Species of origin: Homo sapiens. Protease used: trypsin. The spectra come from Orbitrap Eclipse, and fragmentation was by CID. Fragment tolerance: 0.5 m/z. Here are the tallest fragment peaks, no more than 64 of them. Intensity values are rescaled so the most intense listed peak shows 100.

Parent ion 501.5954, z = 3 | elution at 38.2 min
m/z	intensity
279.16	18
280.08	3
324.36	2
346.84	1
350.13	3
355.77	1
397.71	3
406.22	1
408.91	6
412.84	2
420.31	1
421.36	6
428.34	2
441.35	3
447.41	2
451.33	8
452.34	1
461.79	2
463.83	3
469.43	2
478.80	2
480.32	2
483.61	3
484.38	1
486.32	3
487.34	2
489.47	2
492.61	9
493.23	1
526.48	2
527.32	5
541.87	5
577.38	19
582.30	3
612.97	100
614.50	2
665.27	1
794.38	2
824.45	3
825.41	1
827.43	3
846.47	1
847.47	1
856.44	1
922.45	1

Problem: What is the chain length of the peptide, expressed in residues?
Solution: 10 residues in total.

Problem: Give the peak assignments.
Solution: 279.16: y2 +PY | 350.13: y3 +A | 421.36: y4 +A | 492.61: b5^2 | 541.87: b6^2 +V | 577.38: b7^2 +A | 612.97: b8^2 +A

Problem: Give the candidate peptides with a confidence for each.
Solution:
  [TMTpro]-EHFQHVAAPY, 0.99

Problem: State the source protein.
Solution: Activity-dependent neuroprotector homeobox protein (ADNP, Q9H2P0), residues 187 to 196.

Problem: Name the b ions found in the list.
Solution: b5, b6, b7 and b8.